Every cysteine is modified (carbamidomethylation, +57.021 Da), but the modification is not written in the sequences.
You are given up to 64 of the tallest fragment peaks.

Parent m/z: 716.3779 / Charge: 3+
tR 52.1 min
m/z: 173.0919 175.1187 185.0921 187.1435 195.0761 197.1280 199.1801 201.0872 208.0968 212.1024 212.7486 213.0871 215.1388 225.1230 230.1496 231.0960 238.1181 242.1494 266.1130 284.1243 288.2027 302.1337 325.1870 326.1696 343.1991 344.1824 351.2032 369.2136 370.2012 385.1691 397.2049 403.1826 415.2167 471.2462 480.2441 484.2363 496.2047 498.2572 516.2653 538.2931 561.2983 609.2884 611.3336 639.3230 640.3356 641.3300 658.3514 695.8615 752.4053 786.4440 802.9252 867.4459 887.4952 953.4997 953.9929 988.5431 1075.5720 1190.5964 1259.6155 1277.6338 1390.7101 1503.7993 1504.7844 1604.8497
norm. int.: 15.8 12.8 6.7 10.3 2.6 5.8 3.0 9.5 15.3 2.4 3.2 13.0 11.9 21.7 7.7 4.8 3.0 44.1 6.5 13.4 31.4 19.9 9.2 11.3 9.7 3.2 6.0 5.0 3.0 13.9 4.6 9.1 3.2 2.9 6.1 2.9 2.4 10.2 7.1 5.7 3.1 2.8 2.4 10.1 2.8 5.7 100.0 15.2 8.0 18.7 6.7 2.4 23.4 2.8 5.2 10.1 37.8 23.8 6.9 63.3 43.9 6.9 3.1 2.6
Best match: unidentified

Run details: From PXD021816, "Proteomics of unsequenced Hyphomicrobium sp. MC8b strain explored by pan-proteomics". In terms of species, the sample is from Hyphomicrobium sp. MC8b. Recorded for this sample: strain: MC8b; material: cells; medium: mineral minimal medium; time: exponential phase; genome: PRJEB40967. Protease: trypsin. The mass spectrometer was Q Exactive HF.